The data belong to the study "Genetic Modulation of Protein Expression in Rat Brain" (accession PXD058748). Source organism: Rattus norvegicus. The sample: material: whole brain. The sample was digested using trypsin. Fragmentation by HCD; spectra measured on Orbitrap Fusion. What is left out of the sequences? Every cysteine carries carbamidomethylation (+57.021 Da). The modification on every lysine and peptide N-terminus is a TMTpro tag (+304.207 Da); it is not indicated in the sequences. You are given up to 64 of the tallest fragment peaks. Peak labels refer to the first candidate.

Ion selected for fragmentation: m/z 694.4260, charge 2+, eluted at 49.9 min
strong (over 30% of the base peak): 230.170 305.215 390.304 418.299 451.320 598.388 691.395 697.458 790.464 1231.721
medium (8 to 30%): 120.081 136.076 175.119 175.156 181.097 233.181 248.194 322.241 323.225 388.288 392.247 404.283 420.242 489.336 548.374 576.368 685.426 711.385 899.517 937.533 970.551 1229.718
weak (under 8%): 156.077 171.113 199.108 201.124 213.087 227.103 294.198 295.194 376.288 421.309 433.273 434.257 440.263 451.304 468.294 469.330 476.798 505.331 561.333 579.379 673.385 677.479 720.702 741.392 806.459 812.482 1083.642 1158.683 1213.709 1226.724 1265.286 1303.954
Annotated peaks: immonium F at 120.08 | intact tag at 305.22 | a1 at 390.30 | b1 at 418.30 | y1 at 451.32 | b2 at 489.34 | a3 at 548.37 | b3 at 576.37 | y2 at 598.39 | b4-H2O at 673.39 | parent-H2O^2 at 685.43 | b4 at 691.40 | y3 at 697.46 | b5 at 790.46 | y4 at 812.48 | y5 at 899.52 | b6 at 937.53 | y6 at 970.55
Suggested sequence: IASDVFK [very high, 99%]
Modified residues: only the fixed ones
Formula: C52[13C]14H108N10[15N]4O17
Bond coverage: 6 of 6
From protein: Arachidonate--CoA ligase (Slc27a4, A6JTS4)
Location: 473-479
Taxon: Rattus norvegicus
Measured neutral mass: 1386.837 Da
Stretches of unproven order: none